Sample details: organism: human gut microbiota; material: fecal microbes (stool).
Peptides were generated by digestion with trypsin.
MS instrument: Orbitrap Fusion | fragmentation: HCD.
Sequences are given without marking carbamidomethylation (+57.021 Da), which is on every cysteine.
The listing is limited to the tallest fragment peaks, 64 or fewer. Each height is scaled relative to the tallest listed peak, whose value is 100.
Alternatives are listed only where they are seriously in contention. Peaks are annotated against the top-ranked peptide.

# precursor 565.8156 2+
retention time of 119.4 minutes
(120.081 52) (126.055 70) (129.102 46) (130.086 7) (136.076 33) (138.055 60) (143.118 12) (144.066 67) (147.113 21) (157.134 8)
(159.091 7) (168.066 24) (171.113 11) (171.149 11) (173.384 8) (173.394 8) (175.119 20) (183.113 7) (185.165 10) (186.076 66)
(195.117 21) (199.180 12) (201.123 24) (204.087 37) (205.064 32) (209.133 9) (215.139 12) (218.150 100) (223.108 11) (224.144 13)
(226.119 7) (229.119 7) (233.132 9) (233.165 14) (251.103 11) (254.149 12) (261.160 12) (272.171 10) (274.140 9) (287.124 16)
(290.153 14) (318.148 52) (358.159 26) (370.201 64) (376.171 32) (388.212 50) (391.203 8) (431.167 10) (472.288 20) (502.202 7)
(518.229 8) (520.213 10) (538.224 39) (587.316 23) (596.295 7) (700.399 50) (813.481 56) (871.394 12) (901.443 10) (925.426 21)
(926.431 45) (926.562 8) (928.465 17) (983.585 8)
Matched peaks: 175.12 is y1 +R, 272.17 is y2 +P, 472.29 is y4 +LS, 587.32 is y5 +D, 700.40 is y6 +L, 813.48 is y7 +I, 926.56 is y8 +L, 983.59 is y9 +G, 205.06 is b2 +M(ox)G, 318.15 is b3 +L, 254.15 is b3-CH4SO, 290.15 is a3
Call: M(ox)GLILDLSPR (50%); M(ox)GLILDISPR (50%)
Mass alone cannot separate the I and L versions.